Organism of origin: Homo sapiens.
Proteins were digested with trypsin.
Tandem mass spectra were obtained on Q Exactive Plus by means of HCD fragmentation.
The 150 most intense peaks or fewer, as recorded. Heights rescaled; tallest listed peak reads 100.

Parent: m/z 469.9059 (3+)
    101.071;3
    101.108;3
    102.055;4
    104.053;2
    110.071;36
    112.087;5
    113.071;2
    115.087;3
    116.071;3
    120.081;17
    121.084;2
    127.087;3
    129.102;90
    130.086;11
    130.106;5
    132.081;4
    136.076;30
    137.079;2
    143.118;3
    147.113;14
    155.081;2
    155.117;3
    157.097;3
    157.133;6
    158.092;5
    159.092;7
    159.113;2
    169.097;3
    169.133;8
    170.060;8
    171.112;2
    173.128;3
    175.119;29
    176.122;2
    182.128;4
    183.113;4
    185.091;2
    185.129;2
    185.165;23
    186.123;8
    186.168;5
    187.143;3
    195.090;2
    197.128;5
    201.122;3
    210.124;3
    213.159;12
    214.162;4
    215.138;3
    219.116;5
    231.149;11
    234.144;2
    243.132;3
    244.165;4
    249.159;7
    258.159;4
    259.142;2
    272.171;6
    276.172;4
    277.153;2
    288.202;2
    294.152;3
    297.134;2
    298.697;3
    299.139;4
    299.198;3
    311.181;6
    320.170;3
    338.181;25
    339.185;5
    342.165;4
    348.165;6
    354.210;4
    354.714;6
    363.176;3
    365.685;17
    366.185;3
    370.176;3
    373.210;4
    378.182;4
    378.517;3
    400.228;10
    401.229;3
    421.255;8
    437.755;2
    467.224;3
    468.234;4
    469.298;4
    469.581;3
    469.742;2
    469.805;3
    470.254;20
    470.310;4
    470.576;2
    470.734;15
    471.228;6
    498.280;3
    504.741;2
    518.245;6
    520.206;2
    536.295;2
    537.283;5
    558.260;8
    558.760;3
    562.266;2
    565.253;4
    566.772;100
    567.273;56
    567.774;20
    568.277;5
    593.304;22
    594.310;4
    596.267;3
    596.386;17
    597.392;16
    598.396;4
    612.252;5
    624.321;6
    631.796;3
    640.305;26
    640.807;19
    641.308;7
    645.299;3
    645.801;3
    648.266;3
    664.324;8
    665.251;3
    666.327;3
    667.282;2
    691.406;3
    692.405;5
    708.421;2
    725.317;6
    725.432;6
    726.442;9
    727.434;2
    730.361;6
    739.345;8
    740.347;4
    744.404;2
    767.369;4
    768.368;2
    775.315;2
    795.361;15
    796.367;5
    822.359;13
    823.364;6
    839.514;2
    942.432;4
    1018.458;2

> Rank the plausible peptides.
KFPGRPEEEYR
Estimated confidence: near certain, 99%

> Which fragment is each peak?
ion	m/z
y_1	175.119
y_2	338.181
y_3	467.224
y_4	596.267
y_6	822.359
y_8++	518.245
y_9++	566.772
y_9+++	378.182
y_10++	640.305
b_2	276.172
y_1-NH3	158.092
y_2-H2O	320.170
y_8-NH3	1018.458
y_9-NH3++	558.260
y_10-NH3++	631.796
b_2-H2O	258.159
b_2-NH3	259.142
a_1	101.108
PGR internal	311.181
immonium E	102.055
immonium R-NH3	112.087
immonium F	120.081
immonium Y	136.076
immonium F iso1	121.084
immonium Y iso1	137.079
y_1 iso1	176.122
y_2 iso1	339.185
y_9+++ iso1	378.517
y_9-NH3++ iso1	558.760
y_9++ iso1	567.273
y_9++ iso2	567.774
y_9++ iso3	568.277
y_10++ iso1	640.807
y_10++ iso2	641.308
y_6 iso1	823.364